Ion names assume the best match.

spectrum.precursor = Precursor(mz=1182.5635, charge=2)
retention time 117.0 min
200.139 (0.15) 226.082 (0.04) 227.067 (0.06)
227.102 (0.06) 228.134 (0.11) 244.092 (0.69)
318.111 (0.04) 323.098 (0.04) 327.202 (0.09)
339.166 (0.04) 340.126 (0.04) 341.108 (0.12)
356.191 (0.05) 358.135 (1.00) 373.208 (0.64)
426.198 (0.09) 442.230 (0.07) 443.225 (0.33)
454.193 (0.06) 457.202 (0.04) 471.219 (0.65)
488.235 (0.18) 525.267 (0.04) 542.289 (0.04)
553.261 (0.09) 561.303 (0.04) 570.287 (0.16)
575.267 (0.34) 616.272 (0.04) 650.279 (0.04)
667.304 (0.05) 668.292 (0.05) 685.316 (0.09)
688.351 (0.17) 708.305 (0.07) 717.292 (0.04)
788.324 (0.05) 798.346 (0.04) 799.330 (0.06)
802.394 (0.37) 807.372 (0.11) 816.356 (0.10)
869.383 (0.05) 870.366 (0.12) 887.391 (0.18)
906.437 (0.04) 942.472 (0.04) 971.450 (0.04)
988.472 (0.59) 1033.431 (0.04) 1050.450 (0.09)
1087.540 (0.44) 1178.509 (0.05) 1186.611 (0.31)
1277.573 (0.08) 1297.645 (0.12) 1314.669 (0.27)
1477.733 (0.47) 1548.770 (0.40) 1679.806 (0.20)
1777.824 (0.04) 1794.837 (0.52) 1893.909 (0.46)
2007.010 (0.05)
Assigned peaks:
- 373.208: y3
- 488.235: y4
- 575.267: y5
- 688.351: y6
- 802.394: y7
- 988.472: y8
- 1087.540: y9
- 1186.611: y10
- 1314.669: y11
- 1477.733: y12
- 1548.770: y13
- 1679.806: y14
- 1794.837: y15
- 1893.909: y16
- 244.092: b2
- 358.135: b3
- 471.219: b4
- 570.287: b5
- 685.316: b6
- 816.356: b7
- 887.391: b8
- 1050.450: b9
- 1178.509: b10
- 1277.573: b11
- 971.450: y8-NH3
- 1297.645: y11-NH3
- 1777.824: y15-NH3
- 226.082: b2-H2O
- 227.067: b2-NH3
- 340.126: b3-H2O
- 341.108: b3-NH3
- 454.193: b4-NH3
- 553.261: b5-NH3
- 667.304: b6-H2O
- 668.292: b6-NH3
- 798.346: b7-H2O
- 799.330: b7-NH3
- 869.383: b8-H2O
- 870.366: b8-NH3
- 1033.431: b9-NH3
- 443.225: a4
- 542.289: a5
- 200.139: int. NI-CO
- 227.102: int. PE
- 228.134: int. NI
- 318.111: int. DMA
- 327.202: int. NIV
- 356.191: int. QNI
- 442.230: int. NIVD
Assignment: DQNIVDMAYQVVWNISDPEK
Conf.: 0.99
Alternatives: none in contention
Modified residues: none
Formula: C104H158N26O35S
Calculated mass: 2363.1104 Da
Precursor mass error: +0.9 ppm
Intensity explained: 93%
Bonds covered: 16 of 19
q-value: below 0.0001
Protein: Protein HflK (Pden_3670, A1B893)
Species: Paracoccus denitrificans
Observed mass: 2363.112 Da
Stretches of unproven order: D1-Q2, P18-K20

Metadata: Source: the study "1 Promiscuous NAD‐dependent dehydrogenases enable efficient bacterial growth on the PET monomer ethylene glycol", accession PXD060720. Origin (species): Paracoccus denitrificans SD1. Conditions of this sample: material: cells. The protein sample was treated with trypsin for digestion. Precursors were fragmented using HCD; instrument: Orbitrap Exploris 480.